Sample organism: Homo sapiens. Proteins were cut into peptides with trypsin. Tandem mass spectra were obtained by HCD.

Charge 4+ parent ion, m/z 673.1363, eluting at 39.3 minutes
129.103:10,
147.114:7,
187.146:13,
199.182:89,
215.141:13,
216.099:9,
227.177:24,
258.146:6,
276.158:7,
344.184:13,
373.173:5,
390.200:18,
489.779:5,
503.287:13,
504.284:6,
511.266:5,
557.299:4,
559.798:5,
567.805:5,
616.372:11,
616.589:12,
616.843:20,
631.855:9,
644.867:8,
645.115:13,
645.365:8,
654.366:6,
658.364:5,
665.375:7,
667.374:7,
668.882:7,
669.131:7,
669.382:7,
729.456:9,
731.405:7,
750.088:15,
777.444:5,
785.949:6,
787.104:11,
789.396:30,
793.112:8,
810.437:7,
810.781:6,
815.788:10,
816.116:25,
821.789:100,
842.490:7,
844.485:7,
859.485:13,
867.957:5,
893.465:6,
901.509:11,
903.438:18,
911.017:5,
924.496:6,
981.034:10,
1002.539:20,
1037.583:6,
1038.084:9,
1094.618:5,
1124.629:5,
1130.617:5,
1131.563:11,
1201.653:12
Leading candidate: IISQGNKQHLQLKAQTGDLLINEK (0.99)
Modifications: none | Theoretical neutral mass: 2688.4923 Da | Intensity explained: 67% | Protein match: Protocadherin beta-16 (PCDHB16, Q9NRJ7) | Protein's organism: Homo sapiens
Peaks accounted for:
129.103,y1-H2O+
147.114,y1+
199.182,a2+
216.099,int(SQ)
227.177,b2+
258.146,y2-H2O+
276.158,y2+
373.173,y3-NH3+
390.200,y3+
503.287,y4+
557.299,y10-NH3++
616.372,y5+
616.589,y22++++
616.843,y22++++ M+1
644.867,y23++++
645.115,y23++++ M+1
645.365,y23++++ M+2
654.366,b18+++
665.375,y12++
668.882,precursor-NH3++++
669.131,precursor-NH3++++ M+1
669.382,precursor-NH3++++ M+2
729.456,y6+
750.088,y20+++
777.444,y14-NH3++
785.949,y14++
821.789,y22+++
842.490,y15++
844.485,y7+
859.485,y23+++
901.509,y8+
911.017,y16++
981.034,b18++
1037.583,b19++
1038.084,b19++ M+1
1124.629,y20++
1130.617,y10+
1201.653,y11+